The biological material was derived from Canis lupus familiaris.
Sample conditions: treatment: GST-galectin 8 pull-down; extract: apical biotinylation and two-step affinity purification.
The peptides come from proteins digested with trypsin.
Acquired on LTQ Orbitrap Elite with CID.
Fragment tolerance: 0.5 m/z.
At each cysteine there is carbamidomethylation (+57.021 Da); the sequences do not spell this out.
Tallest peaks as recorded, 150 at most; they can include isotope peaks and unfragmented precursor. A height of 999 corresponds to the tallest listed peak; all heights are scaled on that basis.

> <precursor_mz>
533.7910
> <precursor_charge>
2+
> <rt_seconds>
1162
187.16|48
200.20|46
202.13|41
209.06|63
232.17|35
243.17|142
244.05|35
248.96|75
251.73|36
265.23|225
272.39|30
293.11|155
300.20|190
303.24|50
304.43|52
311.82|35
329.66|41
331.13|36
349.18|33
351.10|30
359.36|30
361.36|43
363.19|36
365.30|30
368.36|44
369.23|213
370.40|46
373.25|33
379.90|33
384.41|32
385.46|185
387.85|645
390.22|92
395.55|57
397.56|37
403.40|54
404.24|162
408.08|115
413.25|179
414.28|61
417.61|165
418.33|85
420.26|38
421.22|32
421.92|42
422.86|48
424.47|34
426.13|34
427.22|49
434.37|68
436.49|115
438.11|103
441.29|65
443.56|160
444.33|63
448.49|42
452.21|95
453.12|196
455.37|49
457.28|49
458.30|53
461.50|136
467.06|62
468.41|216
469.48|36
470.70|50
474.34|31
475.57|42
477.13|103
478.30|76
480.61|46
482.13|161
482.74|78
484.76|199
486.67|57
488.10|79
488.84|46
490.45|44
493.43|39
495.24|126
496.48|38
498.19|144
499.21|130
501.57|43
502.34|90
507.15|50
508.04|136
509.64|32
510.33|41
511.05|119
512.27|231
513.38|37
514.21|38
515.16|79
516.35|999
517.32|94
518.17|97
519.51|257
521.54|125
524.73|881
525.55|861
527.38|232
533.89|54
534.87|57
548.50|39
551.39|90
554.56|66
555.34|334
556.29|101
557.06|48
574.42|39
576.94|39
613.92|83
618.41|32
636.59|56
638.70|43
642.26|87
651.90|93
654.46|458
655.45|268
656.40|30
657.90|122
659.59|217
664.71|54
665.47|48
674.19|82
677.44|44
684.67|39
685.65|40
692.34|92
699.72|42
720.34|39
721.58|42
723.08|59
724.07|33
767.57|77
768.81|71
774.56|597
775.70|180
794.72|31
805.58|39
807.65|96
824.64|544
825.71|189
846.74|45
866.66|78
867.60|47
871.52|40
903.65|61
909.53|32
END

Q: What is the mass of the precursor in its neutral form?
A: The calculation (m/z − 1.00728) × 2 returns 1065.567 Da.

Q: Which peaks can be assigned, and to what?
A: y2 232.17, y3 369.23, y4 468.41, y5 555.34, y6 654.46, y7 767.57, y8 824.64, b2 243.17, b3 300.20, b4 413.25, b5 512.27, precursor-H2O 2+ 524.73, y3 13C 370.40, b4 13C 414.28, y4 13C 469.48, b5 13C 513.38, y5 13C 556.29, y8 13C 825.71

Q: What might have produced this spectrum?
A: NQGLVSVHGR
ID confidence: 0.99
Runners-up: -